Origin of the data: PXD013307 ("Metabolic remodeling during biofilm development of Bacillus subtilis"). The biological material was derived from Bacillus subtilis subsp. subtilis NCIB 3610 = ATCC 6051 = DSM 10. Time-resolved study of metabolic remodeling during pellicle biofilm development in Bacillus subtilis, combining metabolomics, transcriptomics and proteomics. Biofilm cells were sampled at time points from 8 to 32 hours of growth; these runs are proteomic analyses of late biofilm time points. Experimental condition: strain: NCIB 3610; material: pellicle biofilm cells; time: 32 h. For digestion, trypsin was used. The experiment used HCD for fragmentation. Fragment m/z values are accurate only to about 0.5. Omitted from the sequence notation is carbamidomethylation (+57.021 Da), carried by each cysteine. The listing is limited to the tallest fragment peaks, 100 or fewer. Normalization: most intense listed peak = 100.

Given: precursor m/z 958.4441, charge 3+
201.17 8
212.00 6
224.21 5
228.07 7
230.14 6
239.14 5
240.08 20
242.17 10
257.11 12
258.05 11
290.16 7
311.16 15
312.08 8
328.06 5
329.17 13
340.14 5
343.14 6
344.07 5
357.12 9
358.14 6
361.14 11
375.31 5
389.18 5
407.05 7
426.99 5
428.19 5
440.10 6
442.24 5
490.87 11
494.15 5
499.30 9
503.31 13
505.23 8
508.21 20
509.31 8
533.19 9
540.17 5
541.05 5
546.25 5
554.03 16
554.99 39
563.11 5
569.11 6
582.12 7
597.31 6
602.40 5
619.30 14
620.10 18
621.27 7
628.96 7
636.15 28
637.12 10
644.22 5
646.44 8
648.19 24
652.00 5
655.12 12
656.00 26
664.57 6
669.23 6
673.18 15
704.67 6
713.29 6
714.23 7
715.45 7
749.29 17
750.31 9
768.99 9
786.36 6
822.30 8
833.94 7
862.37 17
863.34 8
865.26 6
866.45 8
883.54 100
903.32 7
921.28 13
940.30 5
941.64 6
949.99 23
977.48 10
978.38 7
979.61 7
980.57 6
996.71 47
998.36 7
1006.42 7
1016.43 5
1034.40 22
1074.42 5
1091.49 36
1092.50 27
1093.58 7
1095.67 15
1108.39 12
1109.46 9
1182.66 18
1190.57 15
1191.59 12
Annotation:
ion	m/z
y2+	290.16
y3+	361.14
y4+	508.21
y5+	636.15
y6+	749.29
y7+	862.37
y8+	977.48
y9+	1091.49
y9++	546.25
y10+	1190.57
b2+	257.11
b3+	328.06
b9++	499.30
b18++	1006.42
y3-H2O+	343.14
b2-H2O+	239.14
b2-NH3+	240.08
b3-NH3+	311.16
b4-NH3+	440.10
b8-H2O+	865.26
b10-NH3+	1108.39
b14-H2O++	768.99
y4+ M+1	509.31
y5+ M+1	637.12
y6+ M+1	750.31
y7+ M+1	863.34
y8+ M+1	978.38
y9+ M+1	1092.50
b10-NH3+ M+1	1109.46
y10+ M+1	1191.59
Likeliest peptide: QQAESSDHNQMAVQEVNDLIQFADR
Estimated confidence: secure, 99%
Not ruled out: none found
Modified residues: none; Formula: C118H185N37O45S; Cleavages seen: 12 of 24; From protein: Uncharacterized protein YaaN (yaaN, P37535); Precursor neutral mass: 2872.310 Da; Order not fixed by the main ion series: E4-N9, Q10-E15, D24-R25